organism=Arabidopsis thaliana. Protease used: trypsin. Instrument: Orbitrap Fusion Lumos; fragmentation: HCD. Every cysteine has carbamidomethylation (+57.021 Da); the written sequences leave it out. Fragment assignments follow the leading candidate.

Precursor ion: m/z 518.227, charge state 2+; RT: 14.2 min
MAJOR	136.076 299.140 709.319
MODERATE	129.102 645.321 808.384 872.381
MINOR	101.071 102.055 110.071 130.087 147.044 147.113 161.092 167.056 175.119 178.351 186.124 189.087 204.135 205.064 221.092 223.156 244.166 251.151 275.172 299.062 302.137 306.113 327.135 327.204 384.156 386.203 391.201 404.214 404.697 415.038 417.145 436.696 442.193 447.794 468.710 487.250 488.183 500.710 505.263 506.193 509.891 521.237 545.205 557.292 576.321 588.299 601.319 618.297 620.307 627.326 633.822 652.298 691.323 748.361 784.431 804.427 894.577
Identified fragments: 147.113 y1 +K | 204.135 y2 +G | 275.172 y3 +A | 404.214 y4 +E | 505.263 y5 +T | 652.298 y6 +M[Oxidation] | 709.319 y7 +G | 872.381 y8 +Y | 436.696 y8²⁺ | 327.135 b2 +YY | 384.156 b3 +G | 129.102 y1-H2O | 130.087 y1-NH3 | 186.124 y2-H2O | 386.203 y4-H2O | 487.250 y5-H2O | 588.299 y6-CH4SO | 645.321 y7-CH4SO | 808.384 y8-CH4SO | 404.697 y8-CH4SO²⁺ | 299.140 a2 | 205.064 internal-GM[Oxidation] | 221.092 internal-YG | 302.137 internal-TEA | 306.113 internal-GM[Oxidation]T | 102.055 immonium E | 136.076 immonium Y
Call: YYGM[Oxidation]TEAGK, 0.99
Calculated mass: 1034.4379 Da | Matched intensity: 83% | Bond coverage: 8 of 8 | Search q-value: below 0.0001 | Measured neutral mass: 1034.439 Da